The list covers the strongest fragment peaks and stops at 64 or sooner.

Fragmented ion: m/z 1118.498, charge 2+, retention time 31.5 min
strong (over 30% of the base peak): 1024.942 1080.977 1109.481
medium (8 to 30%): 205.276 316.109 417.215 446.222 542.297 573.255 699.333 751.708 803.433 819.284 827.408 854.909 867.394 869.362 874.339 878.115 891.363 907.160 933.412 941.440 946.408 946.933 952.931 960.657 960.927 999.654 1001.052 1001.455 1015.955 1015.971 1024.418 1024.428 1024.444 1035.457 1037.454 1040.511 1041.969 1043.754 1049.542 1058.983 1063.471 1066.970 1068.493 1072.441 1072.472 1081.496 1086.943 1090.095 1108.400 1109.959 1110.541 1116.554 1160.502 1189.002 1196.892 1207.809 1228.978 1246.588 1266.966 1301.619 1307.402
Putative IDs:
  SSRNPFEDTPTLEEEDAELG	60%
Measured neutral mass: 2234.981 Da
Fragment ions:
y8+	891.363
b8+	933.412
b18++	1024.444
b19-NH3++	1072.472
b19++	1080.977
precursor-H2O++	1109.481

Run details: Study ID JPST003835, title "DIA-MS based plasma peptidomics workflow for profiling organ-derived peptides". The material is from Mus musculus. Recorded for this sample: material: kidney; extract: endogenous peptide extract. No digest: the peptides were measured without adding a protease. Instrument of acquisition: timsTOF HT.